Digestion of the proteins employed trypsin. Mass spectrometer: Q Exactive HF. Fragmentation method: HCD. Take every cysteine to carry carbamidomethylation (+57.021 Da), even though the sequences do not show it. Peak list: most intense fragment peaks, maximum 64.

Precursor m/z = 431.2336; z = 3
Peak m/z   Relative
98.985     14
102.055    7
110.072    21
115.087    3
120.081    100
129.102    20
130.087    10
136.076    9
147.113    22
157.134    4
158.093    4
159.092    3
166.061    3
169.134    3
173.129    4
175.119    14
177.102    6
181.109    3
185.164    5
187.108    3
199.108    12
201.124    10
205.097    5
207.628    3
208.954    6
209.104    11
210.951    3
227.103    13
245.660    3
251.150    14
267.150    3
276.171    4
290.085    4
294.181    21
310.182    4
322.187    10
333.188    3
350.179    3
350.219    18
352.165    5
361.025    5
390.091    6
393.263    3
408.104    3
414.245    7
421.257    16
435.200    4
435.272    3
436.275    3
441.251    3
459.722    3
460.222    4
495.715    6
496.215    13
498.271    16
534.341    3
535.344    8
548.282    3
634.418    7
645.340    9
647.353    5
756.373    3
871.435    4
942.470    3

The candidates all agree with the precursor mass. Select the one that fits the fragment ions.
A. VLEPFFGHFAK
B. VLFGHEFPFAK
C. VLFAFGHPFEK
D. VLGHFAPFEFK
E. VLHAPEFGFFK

E
Matched fragment ions of the b and y series: 1 for A, 1 for B, 1 for C, 2 for D and 10 for E.

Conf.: confident, 99%
Fragment matches: 147.11 y1, 294.18 y2, 441.25 y3, 498.27 y4, 645.34 y5, 871.44 y7, 942.47 y8, 350.22 b3, 421.26 b4, 647.35 b6, 129.10 y1-H2O, 130.09 y1-NH3, 276.17 y2-H2O, 756.37 y6-H2O, 185.16 a2, 393.26 a4, 177.10 FG-CO internal, 181.11 HA-CO internal, 199.11 PE-CO internal, 205.10 FG internal, 209.10 HA internal, 227.10 PE internal, 251.15 LH internal, 322.19 LHA internal, 352.17 FGF internal, 435.20 HAPE internal, 102.06 immonium E, 110.07 immonium H, 120.08 immonium F